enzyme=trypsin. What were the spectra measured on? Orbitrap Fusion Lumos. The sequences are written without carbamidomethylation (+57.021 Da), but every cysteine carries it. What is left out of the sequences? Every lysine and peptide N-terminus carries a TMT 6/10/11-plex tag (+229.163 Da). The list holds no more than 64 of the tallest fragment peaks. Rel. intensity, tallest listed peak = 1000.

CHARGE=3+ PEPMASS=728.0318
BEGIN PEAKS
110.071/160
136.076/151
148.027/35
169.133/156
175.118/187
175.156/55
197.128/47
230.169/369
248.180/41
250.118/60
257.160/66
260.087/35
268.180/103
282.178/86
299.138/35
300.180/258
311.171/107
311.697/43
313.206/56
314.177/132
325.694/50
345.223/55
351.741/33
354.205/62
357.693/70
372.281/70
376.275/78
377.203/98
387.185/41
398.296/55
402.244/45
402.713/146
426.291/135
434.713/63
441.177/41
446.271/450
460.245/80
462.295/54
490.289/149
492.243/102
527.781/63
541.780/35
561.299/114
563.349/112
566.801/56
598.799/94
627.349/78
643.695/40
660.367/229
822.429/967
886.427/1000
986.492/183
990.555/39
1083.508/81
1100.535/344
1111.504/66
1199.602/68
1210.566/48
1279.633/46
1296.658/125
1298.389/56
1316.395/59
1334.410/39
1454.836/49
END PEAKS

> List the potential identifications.
M(+15.99)IHSGDPVNYYVDTAVR
Est. probability: 0.99

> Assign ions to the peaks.
- y(1)+, 175.118
- y(3)+, 345.223
- y(4)+, 446.271
- y(5)+, 561.299
- y(6)+, 660.367
- y(8)+, 986.492
- y(9)+, 1100.535
- y(10)+, 1199.602
- y(11)+, 1296.658
- b(1)+, 377.203
- b(2)+, 490.289
- b(3)+, 627.349
- b(3)++, 314.177
- b(4)++, 357.693
- b(6)+, 886.427
- b(7)++, 492.243
- b(8)++, 541.780
- b(9)++, 598.799
- y(2)-NH3+, 257.160
- y(9)-NH3+, 1083.508
- y(11)-NH3+, 1279.633
- b(2)-CH4SO+, 426.291
- b(3)-CH4SO+, 563.349
- b(6)-CH4SO+, 822.429
- b(6)-H2O++, 434.713
- a(2)+, 462.295
- int. PV-CO, 169.133
- int. PV, 197.128
- int. SGD, 260.087
- int. PVN, 311.171
- int. VDTA, 387.185
- int. NYY, 441.177
- H immonium, 110.071
- Y immonium, 136.076
- tag ion, 230.169

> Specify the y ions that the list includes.
y1, y3, y4, y5, y6, y8, y9, y10 and y11.

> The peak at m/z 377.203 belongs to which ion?
m/z 377.203, ion b(1)+, the first residue (M), charge 1+.

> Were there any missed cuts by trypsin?
None.